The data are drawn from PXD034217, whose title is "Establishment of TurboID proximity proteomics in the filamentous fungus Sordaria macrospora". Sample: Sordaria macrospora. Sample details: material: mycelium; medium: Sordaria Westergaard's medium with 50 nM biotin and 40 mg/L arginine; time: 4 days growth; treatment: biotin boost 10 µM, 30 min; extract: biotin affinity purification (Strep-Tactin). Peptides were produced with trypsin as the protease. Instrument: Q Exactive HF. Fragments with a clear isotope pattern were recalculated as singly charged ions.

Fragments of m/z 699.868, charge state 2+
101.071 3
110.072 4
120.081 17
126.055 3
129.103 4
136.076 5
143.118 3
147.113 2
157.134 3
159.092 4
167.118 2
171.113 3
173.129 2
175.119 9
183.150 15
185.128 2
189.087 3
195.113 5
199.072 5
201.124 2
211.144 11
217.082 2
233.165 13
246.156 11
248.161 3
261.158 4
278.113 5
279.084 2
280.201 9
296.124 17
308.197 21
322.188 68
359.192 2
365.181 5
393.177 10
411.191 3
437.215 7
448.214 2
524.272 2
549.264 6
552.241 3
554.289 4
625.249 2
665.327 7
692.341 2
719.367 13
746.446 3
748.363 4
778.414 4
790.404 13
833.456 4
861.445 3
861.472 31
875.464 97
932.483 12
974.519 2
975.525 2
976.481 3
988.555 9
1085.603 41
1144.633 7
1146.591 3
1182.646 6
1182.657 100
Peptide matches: {"ESPPLPILDDFR": "99%"}
PTMs: none
Formula: C64H99N15O20
Share of listed intensity explained: 68%
Cleavages seen: 10 of 11
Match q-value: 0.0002
Protein match: PRO11 (pro11, A0A8S8ZGG8)
Taxon: Sordaria macrospora
Measured neutral mass: 1397.721 Da
Assignments: 120.081 is imm. F | 167.118 is int. PP-CO | 175.119 is y1 | 183.150 is int. PL-CO | 189.087 is a2 | 195.113 is int. PP | 199.072 is b2-H2O | 211.144 is int. PL | 217.082 is b2 | 296.124 is b3-H2O | 308.197 is int. PPL | 322.188 is y2 | 393.177 is b4-H2O | 411.191 is b4 | 437.215 is y3 | 524.272 is b5 | 552.241 is y4 | 665.327 is y5 | 778.414 is y6 | 875.464 is y7 | 988.555 is y8 | 1085.603 is y9 | 1182.657 is y10